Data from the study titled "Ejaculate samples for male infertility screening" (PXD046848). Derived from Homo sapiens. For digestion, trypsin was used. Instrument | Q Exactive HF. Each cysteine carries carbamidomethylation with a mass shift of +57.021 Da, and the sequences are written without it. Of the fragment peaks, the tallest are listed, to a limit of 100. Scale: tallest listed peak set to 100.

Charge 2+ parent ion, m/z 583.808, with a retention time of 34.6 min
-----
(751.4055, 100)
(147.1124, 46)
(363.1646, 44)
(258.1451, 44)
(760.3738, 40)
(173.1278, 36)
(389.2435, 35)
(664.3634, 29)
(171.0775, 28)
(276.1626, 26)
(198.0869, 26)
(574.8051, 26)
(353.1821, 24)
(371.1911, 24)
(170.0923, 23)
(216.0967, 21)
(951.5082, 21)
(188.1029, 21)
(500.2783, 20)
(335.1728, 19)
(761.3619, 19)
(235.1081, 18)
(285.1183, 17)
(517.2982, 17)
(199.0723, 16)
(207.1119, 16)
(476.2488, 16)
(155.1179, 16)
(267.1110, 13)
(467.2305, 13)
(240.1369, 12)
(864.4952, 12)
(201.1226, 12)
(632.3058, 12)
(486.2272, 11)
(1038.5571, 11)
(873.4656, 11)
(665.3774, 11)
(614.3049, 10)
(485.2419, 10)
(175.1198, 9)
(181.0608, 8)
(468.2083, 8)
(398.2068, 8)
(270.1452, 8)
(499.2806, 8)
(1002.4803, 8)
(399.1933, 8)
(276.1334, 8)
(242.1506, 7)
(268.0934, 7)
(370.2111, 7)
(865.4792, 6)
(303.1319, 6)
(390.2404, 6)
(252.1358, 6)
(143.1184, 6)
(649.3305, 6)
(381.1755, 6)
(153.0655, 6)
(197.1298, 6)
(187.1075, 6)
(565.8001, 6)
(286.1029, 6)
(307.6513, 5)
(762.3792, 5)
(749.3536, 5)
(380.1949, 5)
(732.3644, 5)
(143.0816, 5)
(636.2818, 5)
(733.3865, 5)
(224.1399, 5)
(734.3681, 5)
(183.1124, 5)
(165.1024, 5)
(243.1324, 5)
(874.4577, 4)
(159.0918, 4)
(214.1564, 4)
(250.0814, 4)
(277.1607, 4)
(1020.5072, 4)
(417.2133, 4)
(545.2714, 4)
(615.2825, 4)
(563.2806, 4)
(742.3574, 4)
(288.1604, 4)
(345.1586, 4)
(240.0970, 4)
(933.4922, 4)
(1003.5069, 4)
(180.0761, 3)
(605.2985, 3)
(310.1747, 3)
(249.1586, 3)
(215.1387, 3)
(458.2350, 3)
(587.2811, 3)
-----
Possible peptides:
  QSSISFQIEK (very strong, 99%)
Mods: none; Formula: C51H83N13O18; Intensity explained: 60%; Cleavages seen: 9 of 9
Annotated peaks: 147.1124 = y1, 173.1278 = internal-SI-CO, 183.1124 = internal-SI-H2O, 188.1029 = a2, 198.0869 = b2-H2O, 199.0723 = b2-NH3, 201.1226 = internal-SI, 214.1564 = internal-QI-CO, 216.0967 = b2, 235.1081 = internal-SF, 242.1506 = internal-QI, 258.1451 = y2-H2O, 276.1334 = internal-FQ, 276.1626 = y2, 285.1183 = b3-H2O, 286.1029 = b3-NH3, 303.1319 = b3, 389.2435 = y3, 398.2068 = b4-H2O, 399.1933 = b4-NH3, 485.2419 = b5-H2O, 486.2272 = b5-NH3, 499.2806 = y4-H2O, 500.2783 = y4-NH3, 517.2982 = y4, 574.8051 = precursor-H2O^2, 632.3058 = b6-H2O, 664.3634 = y5, 733.3865 = y6-H2O, 734.3681 = y6-NH3, 751.4055 = y6, 760.3738 = b7-H2O, 761.3619 = b7-NH3, 864.4952 = y7, 873.4656 = b8-H2O, 933.4922 = y8-H2O, 951.5082 = y8, 1002.4803 = b9-H2O, 1020.5072 = b9, 1038.5571 = y9